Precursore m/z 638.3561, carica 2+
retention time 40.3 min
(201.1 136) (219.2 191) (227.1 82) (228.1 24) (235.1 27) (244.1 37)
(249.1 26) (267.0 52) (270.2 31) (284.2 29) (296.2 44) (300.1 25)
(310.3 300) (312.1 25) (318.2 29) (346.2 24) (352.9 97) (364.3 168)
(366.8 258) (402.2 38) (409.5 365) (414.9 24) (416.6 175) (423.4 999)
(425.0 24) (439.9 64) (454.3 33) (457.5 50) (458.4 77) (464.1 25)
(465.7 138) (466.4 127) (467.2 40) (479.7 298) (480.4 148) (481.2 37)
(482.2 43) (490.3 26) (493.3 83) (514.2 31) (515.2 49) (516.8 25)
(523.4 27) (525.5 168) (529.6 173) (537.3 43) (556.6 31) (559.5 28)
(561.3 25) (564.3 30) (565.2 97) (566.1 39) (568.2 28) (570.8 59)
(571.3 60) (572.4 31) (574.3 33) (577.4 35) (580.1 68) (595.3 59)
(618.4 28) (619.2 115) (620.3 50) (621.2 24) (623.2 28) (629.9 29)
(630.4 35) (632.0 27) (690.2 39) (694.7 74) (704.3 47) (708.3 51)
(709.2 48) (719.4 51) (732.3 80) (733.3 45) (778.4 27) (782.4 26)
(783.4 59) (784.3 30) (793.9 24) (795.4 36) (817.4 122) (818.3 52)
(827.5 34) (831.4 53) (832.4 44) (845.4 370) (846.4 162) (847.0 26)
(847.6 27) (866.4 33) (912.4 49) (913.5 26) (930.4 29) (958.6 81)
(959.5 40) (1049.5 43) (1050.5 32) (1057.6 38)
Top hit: LLHEASGHIVTV, 99%
PTMs: none | Formula: C57H94N16O17 | Precursor error: -0.5 ppm | Matched intensity: 40% | Cleavages seen: 8 of 11 | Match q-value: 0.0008 | Observed mass: 1274.698 Da | Order taken from the database: S6-G7, T11-V12
Peaks accounted for: {"201.1": "y(2)-H2O", "219.2": "y(2)", "227.1": "b(2)", "318.2": "y(3)", "364.3": "b(3)", "423.4": "b(8)^2", "493.3": "b(4)", "525.5": "y(10)^2", "529.6": "b(10)^2", "564.3": "b(5)", "708.3": "b(7)", "783.4": "y(8)", "784.3": "y(8) iso1", "817.4": "a(8)", "827.5": "b(8)-H2O", "845.4": "b(8)", "846.4": "b(8) iso1", "958.6": "b(9)", "959.5": "b(9) iso1", "1049.5": "y(10)", "1050.5": "y(10) iso1", "1057.6": "b(10)"}

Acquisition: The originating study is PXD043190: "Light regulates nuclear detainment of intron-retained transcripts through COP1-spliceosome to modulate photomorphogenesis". The sample analysed here came from Arabidopsis thaliana. Sample details: genotype: DCS6 overexpression (YFP tag); treatment: immunoprecipitation bait DCS6 (YFP tag). The sample was digested using trypsin. Which instrument and fragmentation? Orbitrap Fusion and HCD. Fragments were measured at unit resolution, so match them within 0.5 m/z.